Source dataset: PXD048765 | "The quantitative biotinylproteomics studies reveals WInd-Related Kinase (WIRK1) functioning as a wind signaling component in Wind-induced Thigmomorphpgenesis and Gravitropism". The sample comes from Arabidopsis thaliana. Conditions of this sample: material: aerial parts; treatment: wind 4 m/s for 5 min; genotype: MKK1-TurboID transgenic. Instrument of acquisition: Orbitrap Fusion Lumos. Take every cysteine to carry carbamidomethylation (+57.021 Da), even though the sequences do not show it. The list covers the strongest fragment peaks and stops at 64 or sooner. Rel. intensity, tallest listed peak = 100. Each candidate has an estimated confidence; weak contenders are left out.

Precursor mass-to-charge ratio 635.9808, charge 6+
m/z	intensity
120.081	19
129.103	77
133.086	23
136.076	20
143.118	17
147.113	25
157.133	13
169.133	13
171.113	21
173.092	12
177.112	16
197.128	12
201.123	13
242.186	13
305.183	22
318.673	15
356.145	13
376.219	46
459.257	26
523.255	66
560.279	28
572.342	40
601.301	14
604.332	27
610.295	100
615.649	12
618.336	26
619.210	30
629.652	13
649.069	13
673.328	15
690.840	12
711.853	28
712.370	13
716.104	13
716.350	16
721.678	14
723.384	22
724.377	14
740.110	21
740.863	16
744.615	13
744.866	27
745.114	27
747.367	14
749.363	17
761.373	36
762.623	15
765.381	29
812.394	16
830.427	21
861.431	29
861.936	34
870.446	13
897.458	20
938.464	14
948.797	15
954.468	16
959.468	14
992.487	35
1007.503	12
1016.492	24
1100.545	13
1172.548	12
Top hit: no peptide assigned
Observed mass: 3809.841 Da